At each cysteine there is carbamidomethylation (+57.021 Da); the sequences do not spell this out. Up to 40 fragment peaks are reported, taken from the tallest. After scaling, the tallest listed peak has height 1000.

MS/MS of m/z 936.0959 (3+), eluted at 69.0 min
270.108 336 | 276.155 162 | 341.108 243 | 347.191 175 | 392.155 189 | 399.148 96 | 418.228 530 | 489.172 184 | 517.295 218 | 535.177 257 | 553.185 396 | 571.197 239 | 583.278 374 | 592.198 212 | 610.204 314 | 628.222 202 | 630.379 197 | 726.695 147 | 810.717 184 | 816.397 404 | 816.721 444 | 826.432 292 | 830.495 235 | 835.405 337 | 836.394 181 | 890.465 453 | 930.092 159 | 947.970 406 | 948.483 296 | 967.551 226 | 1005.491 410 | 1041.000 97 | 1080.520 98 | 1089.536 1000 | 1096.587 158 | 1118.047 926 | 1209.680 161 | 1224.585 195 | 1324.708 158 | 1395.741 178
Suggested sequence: EGDGPDGPADDGAGAQADLEHSLLVAAEK via the M+1 peak
ID confidence: high, 90%
Could also be: none found
Taxon: Homo sapiens
Fragment matches: {"270.108": "internal DGP", "276.155": "y2", "341.108": "b4-18", "347.191": "y3", "399.148": "internal PADD", "418.228": "y4", "517.295": "y5", "553.185": "b6-18", "571.197": "b6", "610.204": "b7-18", "628.222": "b7", "630.379": "y6", "826.432": "y16(2+)", "830.495": "y8", "890.465": "y18(2+)", "930.092": "precursor-17(3+)", "947.970": "y19(2+)", "967.551": "y9", "1005.491": "y20(2+)", "1041.000": "y21(2+)", "1080.520": "y22-18(2+)", "1089.536": "y22(2+)", "1096.587": "y10", "1118.047": "y23(2+)", "1209.680": "y11", "1324.708": "y12", "1395.741": "y13"}

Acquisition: Biological source: Homo sapiens. Digestion of the proteins employed trypsin. Fragmentation was carried out by HCD.